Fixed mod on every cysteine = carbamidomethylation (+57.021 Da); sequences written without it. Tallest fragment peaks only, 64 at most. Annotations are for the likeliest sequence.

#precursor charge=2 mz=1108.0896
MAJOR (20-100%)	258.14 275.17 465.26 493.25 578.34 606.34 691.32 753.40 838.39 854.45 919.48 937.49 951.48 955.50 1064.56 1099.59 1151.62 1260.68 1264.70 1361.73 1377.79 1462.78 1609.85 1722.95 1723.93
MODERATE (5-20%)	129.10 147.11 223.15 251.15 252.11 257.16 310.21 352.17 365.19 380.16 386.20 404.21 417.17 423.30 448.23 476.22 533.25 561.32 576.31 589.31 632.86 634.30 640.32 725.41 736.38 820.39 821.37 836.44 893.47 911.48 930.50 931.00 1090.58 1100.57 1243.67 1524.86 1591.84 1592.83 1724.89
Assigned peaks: y1 at 147.11, y2 at 275.17, y3 at 404.21, y5 at 634.30, y6 at 691.32, y7 at 838.39, y8 at 951.48, y9 at 1064.56, y11 at 1260.68, y12 at 1361.73, y13 at 1462.78, y14 at 1609.85, y16^2+ at 930.50, b5 at 493.25, b6 at 606.34, b7 at 753.40, b8 at 854.45, b9 at 955.50, b11 at 1151.62, b11^2+ at 576.31, b12 at 1264.70, b12^2+ at 632.86, b13 at 1377.79, b14 at 1524.86, y1-H2O at 129.10, y2-H2O at 257.16, y2-NH3 at 258.14, y3-H2O at 386.20, y7-H2O at 820.39, y7-NH3 at 821.37, y11-NH3 at 1243.67, y14-H2O at 1591.84, y14-NH3 at 1592.83, b5-NH3 at 476.22, b6-NH3 at 589.31, b7-NH3 at 736.38, b8-H2O at 836.44, b9-H2O at 937.49, a5 at 465.26, a6 at 578.34, a7 at 725.41, p-NH3^2+ at 1099.59, int HL-CO at 223.15, int HL at 251.15, int NH at 252.11, int PVL at 310.21, int NHL at 365.19, int PVLI at 423.30, y16^2+ 13C at 931.00
Leading candidate: IGANHLFTTPVLIFGTEEQK
Certainty: 99%
Theoretical neutral mass: 2214.1685 Da
Matched intensity: 87%
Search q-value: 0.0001
Neutral mass: 2214.165 Da

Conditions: Experimental condition: organism: Metallosphaera javensis; material: whole cells; treatment: none (host monoculture). Proteins were digested with trypsin. Tandem mass spectra were obtained on Orbitrap Exploris 480 by means of HCD fragmentation.